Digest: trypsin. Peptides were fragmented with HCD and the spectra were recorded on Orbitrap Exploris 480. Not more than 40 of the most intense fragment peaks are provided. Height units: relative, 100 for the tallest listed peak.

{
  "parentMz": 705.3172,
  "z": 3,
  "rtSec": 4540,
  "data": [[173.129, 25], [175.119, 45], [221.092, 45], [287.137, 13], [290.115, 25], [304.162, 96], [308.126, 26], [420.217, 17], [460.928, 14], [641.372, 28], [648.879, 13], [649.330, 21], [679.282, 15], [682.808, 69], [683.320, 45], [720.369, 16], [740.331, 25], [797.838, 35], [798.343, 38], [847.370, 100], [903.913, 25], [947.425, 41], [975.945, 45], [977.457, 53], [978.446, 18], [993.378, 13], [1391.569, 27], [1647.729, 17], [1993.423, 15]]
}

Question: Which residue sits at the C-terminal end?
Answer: R (arginine).

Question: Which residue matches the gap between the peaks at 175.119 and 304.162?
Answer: The step is 129.043; glutamate (E) has residue mass 129.043 and matches it.

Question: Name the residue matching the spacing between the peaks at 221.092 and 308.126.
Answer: Observed difference: 87.034. Matching residue: serine (S). Residue mass: 87.032.

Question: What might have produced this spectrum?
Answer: YGSIVDDERLSAEEMDER
Estimated confidence: almost certain

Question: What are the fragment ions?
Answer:
ion	m/z
y1	175.12
b2	221.09
y2-NH3	287.14
b3-H2O	290.12
y2	304.16
b3	308.13
y5	679.28
y11²⁺	682.81
y12²⁺	740.33
y13²⁺	797.84
y13²⁺ M+1	798.34
y14²⁺	847.37
y15²⁺	903.91
y16²⁺	947.43
y17²⁺	975.95

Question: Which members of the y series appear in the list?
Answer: y1, y2, y5, y11, y12, y13, y14, y15, y16 and y17.